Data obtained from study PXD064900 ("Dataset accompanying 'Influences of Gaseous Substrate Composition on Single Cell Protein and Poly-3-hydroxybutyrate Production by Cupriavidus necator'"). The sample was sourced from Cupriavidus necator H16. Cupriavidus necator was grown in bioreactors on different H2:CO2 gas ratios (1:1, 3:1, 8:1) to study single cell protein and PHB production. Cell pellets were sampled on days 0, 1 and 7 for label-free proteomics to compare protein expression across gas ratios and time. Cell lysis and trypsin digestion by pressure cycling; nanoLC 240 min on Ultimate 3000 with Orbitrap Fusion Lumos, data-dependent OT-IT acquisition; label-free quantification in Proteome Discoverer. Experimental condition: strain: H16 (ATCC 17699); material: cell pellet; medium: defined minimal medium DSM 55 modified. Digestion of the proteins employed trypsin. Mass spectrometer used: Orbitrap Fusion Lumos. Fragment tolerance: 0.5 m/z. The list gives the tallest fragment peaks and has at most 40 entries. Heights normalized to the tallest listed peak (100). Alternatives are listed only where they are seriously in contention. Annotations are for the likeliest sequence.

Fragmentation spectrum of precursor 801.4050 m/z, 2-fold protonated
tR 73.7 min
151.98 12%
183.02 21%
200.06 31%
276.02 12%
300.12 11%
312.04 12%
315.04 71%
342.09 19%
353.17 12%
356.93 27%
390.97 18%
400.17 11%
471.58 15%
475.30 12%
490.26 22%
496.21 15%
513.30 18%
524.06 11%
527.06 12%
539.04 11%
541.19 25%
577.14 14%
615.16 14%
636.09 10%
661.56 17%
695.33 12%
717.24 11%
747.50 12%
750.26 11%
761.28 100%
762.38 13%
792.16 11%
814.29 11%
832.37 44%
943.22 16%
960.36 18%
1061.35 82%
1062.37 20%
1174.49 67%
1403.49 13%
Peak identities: 276.02 is y2 +EK | 390.97 is y3 +D | 490.26 is y4 +V | 577.14 is y5 +S | 761.28 is y7 +PS | 832.37 is y8 +A | 960.36 is y9 +Q | 1061.35 is y10 +T | 1174.49 is y11 +L | 200.06 is b2 +AQ | 315.04 is b3 +D | 541.19 is b5 +LL | 814.29 is y8-H2O | 471.58 is y9-H2O++ | 183.02 is b2-NH3 | 524.06 is b5-NH3 | 400.17 is a4 | 792.16 is precursor-H2O++ | 762.38 is y7 iso1 | 1062.37 is y10 iso1
Top candidate: AQDLLTQAPSSVDEK
Probability correct: 99%
Next best: none found
Chemical formula: C67H112N18O27
Mass error: +0.6 ppm
Protein: Aspartate--tRNA(Asp/Asn) ligase (aspS, Q0KEG8)
Residues the ladder does not order: A1-Q2, P9-S10, E14-K15